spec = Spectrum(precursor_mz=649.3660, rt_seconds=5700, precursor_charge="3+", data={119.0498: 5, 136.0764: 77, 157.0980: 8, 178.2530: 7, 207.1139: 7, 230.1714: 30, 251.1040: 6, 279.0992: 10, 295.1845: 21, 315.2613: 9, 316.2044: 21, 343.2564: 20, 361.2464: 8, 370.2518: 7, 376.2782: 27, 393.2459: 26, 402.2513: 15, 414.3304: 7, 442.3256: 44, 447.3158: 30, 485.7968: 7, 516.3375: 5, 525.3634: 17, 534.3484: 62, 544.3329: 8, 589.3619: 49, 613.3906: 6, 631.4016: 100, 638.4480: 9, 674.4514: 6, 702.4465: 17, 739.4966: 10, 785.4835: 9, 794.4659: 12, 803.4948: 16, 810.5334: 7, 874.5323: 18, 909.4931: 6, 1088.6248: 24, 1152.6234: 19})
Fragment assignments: y1 at 376.28, y2 at 447.32, y3 at 534.35, y4 at 631.40, y4(2+) at 316.20, y5 at 794.47, y6 at 909.49, b1 at 343.26, b2 at 442.33, b3 at 589.36, b4 at 702.45, b5 at 803.49, b6 at 874.53, b8 at 1152.62, y3-H2O at 516.34, y4-H2O at 613.39, b3-CH4SO at 525.36, b4-CH4SO at 638.45, b5-CH4SO at 739.50, b5-H2O at 785.48, b6-CH4SO at 810.53, b8-CH4SO at 1088.62, a1 at 315.26, a2 at 414.33, a4 at 674.45, YD-CO internal at 251.10, YD internal at 279.10, immonium Y at 136.08, intact tag at 230.17
Leading candidate: (tmt)-IVM(ox)ITAYDYPSAK(tmt)
Chance of being right: 0.99
Mods: a TMT 6/10/11-plex tag on the N-terminus, oxidation on M3 and a TMT 6/10/11-plex tag on K13 | Error: +6.4 ppm | Intensity explained: 85% | Cleavages seen: 12 of 12 | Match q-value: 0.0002 | Measured neutral mass: 1945.076 Da | Residues whose order the peaks leave open: none

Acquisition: The sample was sourced from Desulfitobacterium hafniense DCB-2. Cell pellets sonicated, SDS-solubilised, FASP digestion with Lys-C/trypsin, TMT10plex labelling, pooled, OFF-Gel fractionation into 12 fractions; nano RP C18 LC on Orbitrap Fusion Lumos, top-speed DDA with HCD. Sample conditions: strain: DCB-2; material: cells; extract: OFF-Gel peptide fraction; fraction: 07. Proteins were cut into peptides with trypsin. The peptide ions were fragmented by HCD; the mass spectrometer was Orbitrap Fusion Lumos.